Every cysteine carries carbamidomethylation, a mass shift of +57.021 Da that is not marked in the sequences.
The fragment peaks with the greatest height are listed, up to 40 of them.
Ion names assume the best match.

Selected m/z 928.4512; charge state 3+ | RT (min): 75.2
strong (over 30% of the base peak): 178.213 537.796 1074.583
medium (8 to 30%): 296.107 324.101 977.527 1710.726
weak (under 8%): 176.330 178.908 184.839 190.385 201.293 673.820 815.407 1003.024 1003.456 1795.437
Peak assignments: 977.527 y8, 1074.583 y9, 537.796 y9(2+), 324.101 b2, 815.407 y14-H2O(2+), 296.107 a2
Likeliest peptide: CYLEQK(gg)TVCGENLPPLTYDQLK (confidence 60%); or other (confidence 40%)
Neutral mass: 2782.332 Da

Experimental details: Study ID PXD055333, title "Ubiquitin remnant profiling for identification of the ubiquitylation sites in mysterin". Derived from Homo sapiens. Experimental condition: strain: HEK293T; material: cells; genotype: mysterin RING finger and RZ finger mutant (H4014N/H4509A) overexpression; extract: K-ε-GG ubiquitin remnant peptide enrichment. The digestion used trypsin. How were the spectra acquired? On Orbitrap Fusion Lumos, using HCD.